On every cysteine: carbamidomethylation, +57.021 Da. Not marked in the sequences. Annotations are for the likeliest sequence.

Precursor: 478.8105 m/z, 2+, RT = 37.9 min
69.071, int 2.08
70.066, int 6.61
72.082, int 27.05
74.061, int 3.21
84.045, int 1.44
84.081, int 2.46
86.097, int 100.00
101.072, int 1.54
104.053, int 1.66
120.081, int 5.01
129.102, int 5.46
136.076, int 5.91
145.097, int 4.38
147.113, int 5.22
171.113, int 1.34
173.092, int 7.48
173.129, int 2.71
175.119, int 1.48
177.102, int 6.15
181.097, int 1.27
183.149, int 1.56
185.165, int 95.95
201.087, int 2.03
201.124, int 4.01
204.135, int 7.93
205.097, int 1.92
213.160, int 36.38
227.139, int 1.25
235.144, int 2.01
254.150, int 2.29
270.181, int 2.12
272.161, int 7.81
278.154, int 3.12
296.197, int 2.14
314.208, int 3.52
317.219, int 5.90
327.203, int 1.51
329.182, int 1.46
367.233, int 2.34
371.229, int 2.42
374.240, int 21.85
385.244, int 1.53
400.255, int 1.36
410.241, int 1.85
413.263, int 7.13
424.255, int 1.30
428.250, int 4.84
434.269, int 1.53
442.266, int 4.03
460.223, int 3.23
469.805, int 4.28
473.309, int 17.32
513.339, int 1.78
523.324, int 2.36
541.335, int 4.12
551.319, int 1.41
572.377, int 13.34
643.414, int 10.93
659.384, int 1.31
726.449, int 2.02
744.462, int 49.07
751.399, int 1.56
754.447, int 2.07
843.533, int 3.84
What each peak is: 147.113 y_1; 204.135 y_2; 317.219 y_3; 374.240 y_4; 473.309 y_5; 572.377 y_6; 643.414 y_7; 744.462 y_8; 843.533 y_9; 213.160 b_2; 314.208 b_3; 385.244 b_4; 129.102 y_1-H2O; 726.449 y_8-H2O; 413.263 y_9-H2O^2; 296.197 b_3-H2O; 367.233 b_4-H2O; 185.165 a_2; 469.805 precursor-H2O^2; 145.097 internal-TA-CO; 171.113 internal-AV; 173.092 internal-TA; 173.129 internal-VT-CO; 201.124 internal-VT; 254.150 internal-VTA-H2O; 270.181 internal-AVV; 272.161 internal-VTA; 327.203 internal-AVVG; 371.229 internal-VTAV; 72.082 Imm-V; 74.061 Imm-T; 84.081 Imm-K-NH3; 86.097 Imm-L/I
First choice: IVTAVVGLGK
P(correct): 0.99
Next best: none
Error: -0.2 ppm; Intensity explained: 85%; Cleavages seen: 9 of 9; From protein: Slr6110 protein (slr6110, Q6YRP4); Position in protein: 350-359; Protein's organism: Synechocystis sp.; Precursor neutral mass: 955.606 Da

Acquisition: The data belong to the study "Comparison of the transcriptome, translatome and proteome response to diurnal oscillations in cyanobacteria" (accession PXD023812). Organism(s): Synechocystis sp. PCC 6803 substr. GT-I. Sample conditions: strain: PCC 6803 substrain GT-I; material: cells; medium: BG-11; setting: turbidostat photobioreactor, artificial day-night light regime, 7% CO2. The peptides come from proteins digested with trypsin. Spectra were acquired by HCD fragmentation; the instrument was Q Exactive HF.